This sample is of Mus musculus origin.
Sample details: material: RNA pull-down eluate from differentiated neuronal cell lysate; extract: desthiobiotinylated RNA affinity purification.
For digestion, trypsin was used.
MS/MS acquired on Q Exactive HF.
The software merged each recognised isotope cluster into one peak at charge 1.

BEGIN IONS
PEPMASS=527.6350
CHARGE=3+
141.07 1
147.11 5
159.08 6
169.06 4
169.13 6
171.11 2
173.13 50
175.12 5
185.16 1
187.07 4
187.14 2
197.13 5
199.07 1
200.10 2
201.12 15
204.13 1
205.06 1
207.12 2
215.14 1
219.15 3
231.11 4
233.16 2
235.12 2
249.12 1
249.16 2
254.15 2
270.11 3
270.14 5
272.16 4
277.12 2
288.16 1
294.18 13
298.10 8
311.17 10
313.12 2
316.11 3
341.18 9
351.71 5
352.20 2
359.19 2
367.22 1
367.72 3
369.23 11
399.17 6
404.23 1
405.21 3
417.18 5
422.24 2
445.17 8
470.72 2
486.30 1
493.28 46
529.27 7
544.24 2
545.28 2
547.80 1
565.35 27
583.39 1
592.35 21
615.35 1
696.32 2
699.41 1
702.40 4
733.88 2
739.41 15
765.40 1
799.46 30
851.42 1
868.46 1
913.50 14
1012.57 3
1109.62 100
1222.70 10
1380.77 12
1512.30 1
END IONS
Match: SISALPVNPHPVPPR (99%)
Modifications: none
Formula: C72H117N21O19
Calculated mass: 1579.8835 Da
Error: -0.2 ppm
Intensity explained: 65%
Species: Mus musculus
Precursor neutral mass: 1579.883 Da
Matched peaks:
- 141.07: internal SA-H2O
- 159.08: internal SA
- 169.13: internal PV-CO
- 173.13: a2
- 175.12: y1
- 197.13: internal PV
- 201.12: b2
- 207.12: internal PH-CO
- 235.12: internal PH
- 254.15: internal ISA-H2O
- 270.14: b3-H2O
- 272.16: internal ISA
- 288.16: b3
- 294.18: internal PVP
- 311.17: internal PVN
- 341.18: b4-H2O
- 351.71: y6 2+
- 352.20: y3-NH3
- 359.19: b4
- 369.23: y3
- 545.28: internal PVNPH
- 565.35: y5
- 702.40: y6
- 799.46: y7
- 913.50: y8
- 1012.57: y9
- 1109.62: y10
- 1222.70: y11
- 1380.77: y13